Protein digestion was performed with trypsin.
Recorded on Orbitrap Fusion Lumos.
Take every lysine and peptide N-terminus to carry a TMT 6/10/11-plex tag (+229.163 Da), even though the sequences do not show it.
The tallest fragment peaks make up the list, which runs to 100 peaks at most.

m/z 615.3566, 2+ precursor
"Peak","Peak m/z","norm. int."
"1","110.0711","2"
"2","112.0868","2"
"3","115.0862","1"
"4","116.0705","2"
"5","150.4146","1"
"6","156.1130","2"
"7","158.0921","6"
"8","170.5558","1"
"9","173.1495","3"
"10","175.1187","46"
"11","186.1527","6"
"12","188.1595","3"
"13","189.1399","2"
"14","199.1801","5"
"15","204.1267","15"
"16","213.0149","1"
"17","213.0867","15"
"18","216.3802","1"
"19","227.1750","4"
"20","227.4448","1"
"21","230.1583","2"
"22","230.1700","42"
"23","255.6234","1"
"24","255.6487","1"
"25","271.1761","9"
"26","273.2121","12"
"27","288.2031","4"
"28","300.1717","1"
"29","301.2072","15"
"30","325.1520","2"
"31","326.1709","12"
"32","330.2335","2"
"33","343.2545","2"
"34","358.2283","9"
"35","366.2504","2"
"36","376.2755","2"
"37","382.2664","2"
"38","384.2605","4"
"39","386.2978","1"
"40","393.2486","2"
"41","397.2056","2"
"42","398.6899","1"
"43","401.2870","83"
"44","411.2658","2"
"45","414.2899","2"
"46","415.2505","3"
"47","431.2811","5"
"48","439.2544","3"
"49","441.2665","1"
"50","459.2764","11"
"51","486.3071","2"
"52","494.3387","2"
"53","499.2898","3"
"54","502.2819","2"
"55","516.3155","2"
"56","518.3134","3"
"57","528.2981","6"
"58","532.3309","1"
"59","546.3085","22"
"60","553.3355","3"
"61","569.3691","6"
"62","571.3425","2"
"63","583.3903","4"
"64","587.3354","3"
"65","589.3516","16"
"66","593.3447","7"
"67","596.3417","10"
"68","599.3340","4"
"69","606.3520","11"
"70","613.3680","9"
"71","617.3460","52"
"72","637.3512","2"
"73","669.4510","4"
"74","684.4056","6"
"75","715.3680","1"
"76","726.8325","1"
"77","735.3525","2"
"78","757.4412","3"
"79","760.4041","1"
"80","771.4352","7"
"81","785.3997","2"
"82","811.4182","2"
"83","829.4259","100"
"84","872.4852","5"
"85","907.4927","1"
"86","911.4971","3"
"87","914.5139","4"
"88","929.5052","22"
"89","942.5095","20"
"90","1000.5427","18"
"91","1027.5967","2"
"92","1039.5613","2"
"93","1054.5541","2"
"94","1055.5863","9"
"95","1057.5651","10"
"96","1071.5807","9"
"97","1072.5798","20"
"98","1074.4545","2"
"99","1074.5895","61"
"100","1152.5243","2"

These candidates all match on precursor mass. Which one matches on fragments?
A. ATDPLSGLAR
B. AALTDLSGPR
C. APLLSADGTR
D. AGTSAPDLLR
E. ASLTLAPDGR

The answer is AGTSAPDLLR, option D.

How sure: very high
Fragment assignments:
mz,ion
112.0868,R-NH3 immonium
158.0921,y1-NH3
175.1187,y1
199.1801,int(LL-CO)
213.0867,int(PD)
227.1750,int(LL)
230.1700,whole tag
271.1761,y2-NH3
273.2121,a1
288.2031,y2
301.2072,b1
326.1709,int(PDL)
330.2335,a2
358.2283,b2
384.2605,y3-NH3
397.2056,int(APDL)
401.2870,y3
431.2811,a3
439.2544,int(PDLL)
441.2665,b3-H2O
459.2764,b3
499.2898,y4-NH3
516.3155,y4
518.3134,a4
528.2981,b4-H2O
546.3085,b4
589.3516,a5
596.3417,y5-NH3
599.3340,b5-H2O
606.3520,precursor-H2O^2+
613.3680,y5
617.3460,b5
684.4056,y6
771.4352,y7
811.4182,b7-H2O
829.4259,b7
872.4852,y8
911.4971,y9-H2O
914.5139,a8
929.5052,y9
942.5095,b8
1027.5967,a9
1055.5863,b9